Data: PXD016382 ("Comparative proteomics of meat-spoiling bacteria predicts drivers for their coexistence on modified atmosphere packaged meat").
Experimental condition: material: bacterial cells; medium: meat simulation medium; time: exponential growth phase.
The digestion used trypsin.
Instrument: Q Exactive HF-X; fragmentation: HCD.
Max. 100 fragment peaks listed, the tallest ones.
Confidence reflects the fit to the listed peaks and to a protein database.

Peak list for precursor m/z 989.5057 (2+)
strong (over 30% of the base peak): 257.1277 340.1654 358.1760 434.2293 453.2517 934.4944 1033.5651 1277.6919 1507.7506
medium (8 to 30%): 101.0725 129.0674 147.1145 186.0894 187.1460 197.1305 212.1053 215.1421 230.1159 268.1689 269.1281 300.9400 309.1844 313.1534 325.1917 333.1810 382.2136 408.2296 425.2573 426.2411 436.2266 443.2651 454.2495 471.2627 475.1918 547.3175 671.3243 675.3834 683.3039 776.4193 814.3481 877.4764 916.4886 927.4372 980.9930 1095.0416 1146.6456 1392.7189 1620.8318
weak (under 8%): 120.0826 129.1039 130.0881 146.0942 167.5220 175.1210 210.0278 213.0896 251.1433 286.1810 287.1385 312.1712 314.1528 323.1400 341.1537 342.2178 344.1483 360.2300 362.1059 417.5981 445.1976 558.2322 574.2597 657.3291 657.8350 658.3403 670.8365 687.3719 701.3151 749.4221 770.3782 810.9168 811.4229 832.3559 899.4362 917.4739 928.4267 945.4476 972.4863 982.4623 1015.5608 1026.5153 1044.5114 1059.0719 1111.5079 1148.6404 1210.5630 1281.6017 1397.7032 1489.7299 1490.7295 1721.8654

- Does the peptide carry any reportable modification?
  Yes. Modification(s): deamidation on N6.

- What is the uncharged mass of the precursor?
  A neutral mass of 1976.997 Da follows from (m/z − 1.00728) × 2.

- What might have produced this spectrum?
  AGQTLN[Deamidated]DMIVGTTQITGEK [confident]

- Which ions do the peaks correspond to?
  y1 +K 147.1145
y3 +GE 333.1810
y4 +T 434.2293
y5 +I 547.3175
y6 +Q 675.3834
y7 +T 776.4193
y8 +T 877.4764
y9 +G 934.4944
y10 +V 1033.5651
y11 +I 1146.6456
y12 +M 1277.6919
y13 +D 1392.7189
y14 +N[Deamidated] 1507.7506
y15 +L 1620.8318
y15^2+ 810.9168
y16 +T 1721.8654
b2 +AG 129.0674
b3 +Q 257.1277
b4 +T 358.1760
b5 +L 471.2627
b7 +N[Deamidated]D 701.3151
b8 +M 832.3559
b9 +I 945.4476
b10 +V 1044.5114
y1-18 129.1039
y1-17 130.0881
y6-17 658.3403
y9-18 916.4886
y9-17 917.4739
y10-18 1015.5608
y14-18 1489.7299
y14-17 1490.7295
b4-18 340.1654
b4-17 341.1537
b5-18 453.2517
b7-18 683.3039
b8-18 814.3481
b9-18 927.4372
b9-17 928.4267
b10-18 1026.5153
a2 101.0725
a5 443.2651
p-17^2+ 980.9930
internal GQ 186.0894
internal TL-28 187.1460
internal TL-18 197.1305
internal QT-18 212.1053
internal TL 215.1421
internal QT 230.1159
internal GQT-18 269.1281
internal GQT 287.1385
internal LN[Deamidated]D 344.1483
internal N[Deamidated]DM 362.1059
internal TLN[Deamidated]D 445.1976
internal LN[Deamidated]DM 475.1918
y15^2+ iso1 811.4229

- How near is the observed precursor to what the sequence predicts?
  That is an error of +12.3 ppm, since the calculated m/z is 989.4935.